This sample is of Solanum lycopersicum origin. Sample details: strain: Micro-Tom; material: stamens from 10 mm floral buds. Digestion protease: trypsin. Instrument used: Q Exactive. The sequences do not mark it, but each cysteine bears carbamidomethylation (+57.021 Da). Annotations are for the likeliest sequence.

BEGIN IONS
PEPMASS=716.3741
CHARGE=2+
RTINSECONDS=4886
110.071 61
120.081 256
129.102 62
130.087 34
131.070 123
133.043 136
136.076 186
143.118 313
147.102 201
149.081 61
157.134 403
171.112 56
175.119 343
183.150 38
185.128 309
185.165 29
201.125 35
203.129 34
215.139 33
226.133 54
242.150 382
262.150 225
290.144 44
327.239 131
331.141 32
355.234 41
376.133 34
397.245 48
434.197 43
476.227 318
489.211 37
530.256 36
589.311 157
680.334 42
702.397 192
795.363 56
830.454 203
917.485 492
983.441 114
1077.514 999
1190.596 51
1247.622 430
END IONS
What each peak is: 175.119 (y1); 290.144 (y2); 476.227 (y3); 589.311 (y4); 702.397 (y5); 830.454 (y6); 917.485 (y7); 1077.514 (y8); 1190.596 (y9); 1247.622 (y10); 185.128 (b2); 242.150 (b3); 355.234 (b4); 530.256 (y8-H2O 2+); 157.134 (a2); 327.239 (a4); 331.141 (internal GIC); 489.211 (internal ICSQ); 133.043 (imm. C(cam))
Candidate: ALGICSQLIWDR
Certainty: secure
Other contenders: nothing close
PTMs: only the fixed ones | Calculated monoisotopic mass: 1430.7340 Da | Error: -0.3 ppm | Intensity explained: 69% | Cleavages seen: 10 of 11 | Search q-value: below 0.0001 | From protein: Citrate synthase (LOC101249011, A0A3Q7EHA9) | Location: 435-446 | Protein's organism: Solanum lycopersicum | Precursor neutral mass: 1430.734 Da | Residues the ladder does not order: A1-L2
Probably co-isolated: GILGYTEDDVVSTDFVGDSR, 3+, precursor 715.67. Ions: 171.112 (b2); 262.150 (y2); 434.197 (y4); 680.334 (y6); 795.363 (y7); 983.441 (y9)